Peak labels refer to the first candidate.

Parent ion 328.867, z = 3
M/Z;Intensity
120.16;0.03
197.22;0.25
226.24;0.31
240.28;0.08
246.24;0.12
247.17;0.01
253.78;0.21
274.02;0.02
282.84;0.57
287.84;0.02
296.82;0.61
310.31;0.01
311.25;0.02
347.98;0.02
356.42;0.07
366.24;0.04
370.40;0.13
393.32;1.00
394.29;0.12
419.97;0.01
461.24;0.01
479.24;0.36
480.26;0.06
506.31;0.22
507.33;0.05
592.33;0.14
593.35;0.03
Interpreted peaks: 120.16 Imm-F; 197.22 y3 2+; 240.28 b4 2+; 246.24 y2; 253.78 y4 2+; 296.82 b5 2+; 366.24 b3; 370.40 b6 2+; 393.32 y3; 394.29 y3 M+1; 479.24 b4; 480.26 b4 M+1; 506.31 y4; 507.33 y4 M+1; 592.33 b5; 593.35 b5 M+1
Potential peptides:
- N(deam)HILLFVK (probable, 95%)
Molecular formula: C48H77N11O11
Theoretical neutral mass: 983.5804 Da
Bond coverage: 4 of 7
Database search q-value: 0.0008
Precursor neutral mass: 983.579 Da
Order not fixed by the main ion series: N1-I3, V7-K8

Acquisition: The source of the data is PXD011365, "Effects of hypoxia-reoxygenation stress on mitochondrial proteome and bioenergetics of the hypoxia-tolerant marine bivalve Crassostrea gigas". Species sampled: Magallana gigas. Sample details: material: gill mitochondria; extract: phosphoprotein-enriched mitochondrial proteins. Protease for the digest: trypsin. Fragments were measured at unit resolution, so match them within 0.5 m/z.